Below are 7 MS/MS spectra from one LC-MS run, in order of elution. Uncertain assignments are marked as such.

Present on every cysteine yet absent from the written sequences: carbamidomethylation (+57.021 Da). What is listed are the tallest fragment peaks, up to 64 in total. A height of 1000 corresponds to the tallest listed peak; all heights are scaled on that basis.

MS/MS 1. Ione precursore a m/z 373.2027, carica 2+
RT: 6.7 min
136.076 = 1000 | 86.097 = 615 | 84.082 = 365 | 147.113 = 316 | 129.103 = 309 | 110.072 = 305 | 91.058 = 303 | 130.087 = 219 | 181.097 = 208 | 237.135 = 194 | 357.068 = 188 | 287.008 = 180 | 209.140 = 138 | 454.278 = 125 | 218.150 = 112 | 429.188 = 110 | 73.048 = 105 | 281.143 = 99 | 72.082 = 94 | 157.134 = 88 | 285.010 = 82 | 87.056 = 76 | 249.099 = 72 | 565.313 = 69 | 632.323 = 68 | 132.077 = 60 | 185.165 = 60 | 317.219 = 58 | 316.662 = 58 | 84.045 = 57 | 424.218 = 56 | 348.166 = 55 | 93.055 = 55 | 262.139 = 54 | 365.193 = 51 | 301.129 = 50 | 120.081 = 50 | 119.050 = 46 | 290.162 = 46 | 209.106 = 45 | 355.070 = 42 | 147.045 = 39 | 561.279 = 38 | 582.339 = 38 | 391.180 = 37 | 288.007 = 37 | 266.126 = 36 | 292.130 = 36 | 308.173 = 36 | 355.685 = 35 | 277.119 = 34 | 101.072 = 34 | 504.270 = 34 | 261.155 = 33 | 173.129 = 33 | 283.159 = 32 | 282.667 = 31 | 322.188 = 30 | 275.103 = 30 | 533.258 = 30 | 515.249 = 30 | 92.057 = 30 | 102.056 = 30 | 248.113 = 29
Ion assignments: none made
Possible sequences: no peptide assigned

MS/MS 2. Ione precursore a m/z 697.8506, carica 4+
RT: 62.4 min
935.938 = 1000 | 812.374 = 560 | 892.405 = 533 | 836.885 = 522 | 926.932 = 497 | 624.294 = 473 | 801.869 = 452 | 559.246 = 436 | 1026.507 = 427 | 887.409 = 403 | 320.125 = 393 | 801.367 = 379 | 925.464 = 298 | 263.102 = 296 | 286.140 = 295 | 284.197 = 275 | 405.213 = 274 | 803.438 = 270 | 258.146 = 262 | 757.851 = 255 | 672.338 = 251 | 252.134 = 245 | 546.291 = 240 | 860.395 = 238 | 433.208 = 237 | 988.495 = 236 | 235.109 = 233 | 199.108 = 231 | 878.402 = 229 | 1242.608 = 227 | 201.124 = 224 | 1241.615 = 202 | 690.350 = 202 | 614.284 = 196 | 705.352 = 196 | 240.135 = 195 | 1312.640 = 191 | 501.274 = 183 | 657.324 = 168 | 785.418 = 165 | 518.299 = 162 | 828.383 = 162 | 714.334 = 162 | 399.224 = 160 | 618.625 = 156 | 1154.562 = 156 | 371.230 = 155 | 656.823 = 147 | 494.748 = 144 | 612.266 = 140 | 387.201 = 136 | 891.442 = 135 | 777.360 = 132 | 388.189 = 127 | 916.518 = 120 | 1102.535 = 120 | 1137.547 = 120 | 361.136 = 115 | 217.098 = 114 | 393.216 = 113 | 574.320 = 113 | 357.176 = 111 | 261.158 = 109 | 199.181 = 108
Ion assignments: none made
Possible sequences: no peptide assigned

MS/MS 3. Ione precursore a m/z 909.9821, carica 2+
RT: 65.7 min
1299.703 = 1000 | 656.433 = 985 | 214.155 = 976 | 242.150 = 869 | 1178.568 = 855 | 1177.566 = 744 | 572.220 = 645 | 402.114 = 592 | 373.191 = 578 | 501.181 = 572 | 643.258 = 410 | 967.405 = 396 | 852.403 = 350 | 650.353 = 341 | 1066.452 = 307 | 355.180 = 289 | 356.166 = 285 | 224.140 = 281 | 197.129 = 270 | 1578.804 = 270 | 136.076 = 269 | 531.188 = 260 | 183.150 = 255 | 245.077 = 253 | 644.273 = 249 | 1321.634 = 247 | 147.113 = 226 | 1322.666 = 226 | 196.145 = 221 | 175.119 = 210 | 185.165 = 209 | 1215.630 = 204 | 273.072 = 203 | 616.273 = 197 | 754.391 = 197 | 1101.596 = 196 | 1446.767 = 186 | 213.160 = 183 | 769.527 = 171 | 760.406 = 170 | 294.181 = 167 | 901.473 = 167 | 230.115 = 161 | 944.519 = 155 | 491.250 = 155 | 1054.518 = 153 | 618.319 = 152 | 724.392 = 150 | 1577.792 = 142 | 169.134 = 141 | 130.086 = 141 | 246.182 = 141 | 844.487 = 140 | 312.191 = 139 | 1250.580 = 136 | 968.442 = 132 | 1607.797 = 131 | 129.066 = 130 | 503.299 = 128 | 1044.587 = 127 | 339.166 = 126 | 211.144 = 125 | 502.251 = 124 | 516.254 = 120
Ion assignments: y12 1299.703; y6 656.433; a2 214.155; b2 242.150; b3 373.191; y12 2+ 650.353; b3-H2O 355.180; b3-NH3 356.166; b2-H2O 224.140; internal PTGCD 531.188; internal PTGCDI 644.273; y1 147.113; y10 1101.596; y13 1446.767; y7 769.527; internal PLT-H2O 294.181; precursor-NH3 2+ 901.473; y14 1577.792; y1-NH3 130.086; y2 246.182; internal PLT 312.191; y9 1044.587; b4-H2O 502.251
Possible sequences:
1) QIMFPTGCDIPLTVVK [secure]

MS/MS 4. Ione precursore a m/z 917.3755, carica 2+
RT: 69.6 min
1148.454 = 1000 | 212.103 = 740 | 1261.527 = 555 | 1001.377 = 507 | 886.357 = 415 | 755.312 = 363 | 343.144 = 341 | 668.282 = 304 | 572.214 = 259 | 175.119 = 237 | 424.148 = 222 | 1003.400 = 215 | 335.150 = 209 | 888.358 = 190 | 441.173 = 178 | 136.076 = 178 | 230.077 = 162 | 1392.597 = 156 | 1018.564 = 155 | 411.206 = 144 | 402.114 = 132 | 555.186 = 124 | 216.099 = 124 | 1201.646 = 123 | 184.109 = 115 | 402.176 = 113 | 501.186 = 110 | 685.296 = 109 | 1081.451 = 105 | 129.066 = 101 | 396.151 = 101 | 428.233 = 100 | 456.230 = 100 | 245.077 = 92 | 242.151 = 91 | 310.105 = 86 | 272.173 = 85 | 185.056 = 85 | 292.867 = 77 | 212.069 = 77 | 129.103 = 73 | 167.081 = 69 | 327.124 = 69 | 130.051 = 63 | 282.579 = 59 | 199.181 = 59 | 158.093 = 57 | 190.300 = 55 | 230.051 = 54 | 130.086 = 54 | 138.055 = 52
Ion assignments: none made
Possible sequences: no reliable match

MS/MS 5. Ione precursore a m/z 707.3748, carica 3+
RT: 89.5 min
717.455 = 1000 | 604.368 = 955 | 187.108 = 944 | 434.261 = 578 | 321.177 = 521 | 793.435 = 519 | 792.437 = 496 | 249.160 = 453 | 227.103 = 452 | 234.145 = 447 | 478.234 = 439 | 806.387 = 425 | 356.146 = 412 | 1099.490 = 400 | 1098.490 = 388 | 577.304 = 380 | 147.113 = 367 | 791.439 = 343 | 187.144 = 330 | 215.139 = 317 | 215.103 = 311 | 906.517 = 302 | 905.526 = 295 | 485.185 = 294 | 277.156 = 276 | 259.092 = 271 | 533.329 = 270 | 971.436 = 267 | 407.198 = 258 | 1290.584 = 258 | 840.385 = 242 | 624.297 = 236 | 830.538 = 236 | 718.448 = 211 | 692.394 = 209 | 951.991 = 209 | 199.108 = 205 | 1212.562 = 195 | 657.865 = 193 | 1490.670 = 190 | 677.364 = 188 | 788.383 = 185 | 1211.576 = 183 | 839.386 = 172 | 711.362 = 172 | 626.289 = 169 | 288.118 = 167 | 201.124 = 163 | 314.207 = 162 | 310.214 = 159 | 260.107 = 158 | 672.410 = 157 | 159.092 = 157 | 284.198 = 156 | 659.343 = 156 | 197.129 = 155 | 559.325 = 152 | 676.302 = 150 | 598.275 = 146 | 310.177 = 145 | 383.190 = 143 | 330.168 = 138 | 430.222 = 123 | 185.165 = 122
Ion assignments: y7 717.455; y6 604.368; y4 434.261; y3 321.177; a2 249.160; y2 234.145; b7 806.387; internal EPE 356.146; y1 147.113; b2 277.156; y5 533.329; b11 1290.584; y8 830.538; y12 2+ 657.865; b7-H2O 788.383; internal PEEELL 711.362; internal ADT 288.118; internal LAV 284.198; b6-H2O 659.343; internal PEEEL 598.275; internal DTL 330.168
Possible sequences:
1) YLADTLEPEEELLAVISSK [secure]

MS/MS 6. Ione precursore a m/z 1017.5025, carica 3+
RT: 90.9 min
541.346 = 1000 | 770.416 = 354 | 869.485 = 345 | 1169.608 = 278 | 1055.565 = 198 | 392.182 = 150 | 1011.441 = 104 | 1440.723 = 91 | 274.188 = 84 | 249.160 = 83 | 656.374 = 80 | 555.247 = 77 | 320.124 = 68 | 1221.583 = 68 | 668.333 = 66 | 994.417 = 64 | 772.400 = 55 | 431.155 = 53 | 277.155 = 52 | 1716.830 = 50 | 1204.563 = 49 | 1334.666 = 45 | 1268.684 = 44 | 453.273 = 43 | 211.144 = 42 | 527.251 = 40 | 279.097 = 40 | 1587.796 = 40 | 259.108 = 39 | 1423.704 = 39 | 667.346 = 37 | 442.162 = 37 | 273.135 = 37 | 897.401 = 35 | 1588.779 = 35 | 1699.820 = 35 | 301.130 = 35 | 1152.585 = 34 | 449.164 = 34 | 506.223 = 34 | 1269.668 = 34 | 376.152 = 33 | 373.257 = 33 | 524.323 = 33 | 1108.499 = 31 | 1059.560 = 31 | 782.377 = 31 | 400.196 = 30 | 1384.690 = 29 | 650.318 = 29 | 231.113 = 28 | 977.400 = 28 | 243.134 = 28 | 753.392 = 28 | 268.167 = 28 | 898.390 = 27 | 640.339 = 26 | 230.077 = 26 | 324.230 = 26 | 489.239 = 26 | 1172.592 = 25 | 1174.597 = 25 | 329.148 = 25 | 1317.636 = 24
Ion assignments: y5 541.346; y7 770.416; y8 869.485; y10 1169.608; y9 1055.565; b3 392.182; b8 1011.441; y13 1440.723; y2 274.188; a2 249.160; y6 656.374; b4 555.247; internal FGD 320.124; b10 1221.583; b5 668.333; b8-NH3 994.417; b2 277.155; y15 1716.830; b10-NH3 1204.563; b11 1334.666; y11 1268.684; internal PLIE 453.273; internal PL 211.144; a4 527.251; internal YD 279.097; y14 1587.796; y13-NH3 1423.704; internal YDY 442.162; internal NW-CO 273.135; b7 897.401; y15-NH3 1699.820; internal NW 301.130; y10-NH3 1152.585; internal EFGD 449.164; internal DYLN 506.223; y3 373.257; y5-NH3 524.323; b9 1108.499; b6 782.377; internal VNW 400.196; b5-H2O 650.318; internal IE 243.134; y7-NH3 753.392; internal PAV 268.167; a5 640.339; internal ND 230.077; internal PLI 324.230; internal DVN 329.148; b11-NH3 1317.636
Possible sequences:
1) LYDYLNDNPLIEFGDVNWVNDPAVVR [secure]

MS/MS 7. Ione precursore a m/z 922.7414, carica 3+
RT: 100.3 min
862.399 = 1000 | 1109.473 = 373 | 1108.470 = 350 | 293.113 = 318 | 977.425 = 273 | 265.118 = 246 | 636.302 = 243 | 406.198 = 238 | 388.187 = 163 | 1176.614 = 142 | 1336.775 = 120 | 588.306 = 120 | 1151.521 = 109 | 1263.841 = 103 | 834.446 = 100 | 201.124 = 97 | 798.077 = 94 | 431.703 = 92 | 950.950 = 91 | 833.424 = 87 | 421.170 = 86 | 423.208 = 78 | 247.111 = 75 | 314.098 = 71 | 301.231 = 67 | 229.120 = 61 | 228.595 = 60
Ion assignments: y7 862.399; y9 iso1 1109.473; y9 1108.470; b2 293.113; y8 977.425; a2 265.118; y5 636.302; b3 406.198; b3-H2O 388.187; b10 1151.521; internal SI 201.124; y7 2+ 431.703
Possible sequences:
1) EYILMSIEDGFCSLMDPESCELK [probable]

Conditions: Apparently 1 µg total protein injected on a Q Exactive with a 12 cm column at room temperature; acetic acid may have been used in extraction. The protease here was trypsin. Which fragmentation method? HCD.